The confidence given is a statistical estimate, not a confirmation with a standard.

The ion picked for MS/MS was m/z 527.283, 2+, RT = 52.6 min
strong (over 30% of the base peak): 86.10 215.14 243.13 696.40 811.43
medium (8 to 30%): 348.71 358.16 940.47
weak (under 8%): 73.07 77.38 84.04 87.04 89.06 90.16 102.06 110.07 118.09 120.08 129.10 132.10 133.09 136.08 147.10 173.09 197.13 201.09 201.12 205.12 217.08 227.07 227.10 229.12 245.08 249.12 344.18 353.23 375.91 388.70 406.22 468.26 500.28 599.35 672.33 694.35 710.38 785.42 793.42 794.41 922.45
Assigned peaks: 118.09 [y1] | 344.18 [y3] | 500.28 [y4] | 599.35 [y5] | 696.40 [y6] | 348.71 [y6^2+] | 811.43 [y7] | 406.22 [y7^2+] | 940.47 [y8] | 243.13 [b2] | 358.16 [b3] | 710.38 [b6] | 229.12 [y2-18] | 793.42 [y7-18] | 794.41 [y7-17] | 922.45 [y8-18] | 215.14 [a2] | 197.13 [PV internal] | 217.08 [ED-28 internal] | 227.07 [ED-18 internal] | 227.10 [PE internal] | 245.08 [ED internal] | 353.23 [PVR internal] | 468.26 [DPVR internal] | 84.04 [imm E-18] | 86.10 [imm L/I] | 102.06 [imm E]
Sequence: IEDPVRPEV, firm
Chemical formula: C46H76N12O16
Matched intensity: 88%
Bond coverage: 7 of 8
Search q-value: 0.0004
Measured neutral mass: 1052.551 Da

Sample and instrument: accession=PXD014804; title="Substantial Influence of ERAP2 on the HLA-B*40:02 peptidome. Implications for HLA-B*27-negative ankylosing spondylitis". This sample is of Homo sapiens origin. Recorded for this sample: strain: HMy2.C1R transfected with HLA-B*40:02; material: B lymphoblastoid cells; extract: HLA class I-bound peptides (W6/32 immunoaffinity, acid elution). The peptides were measured without protease digestion. Acquisition details: instrument Q Exactive, fragmentation HCD.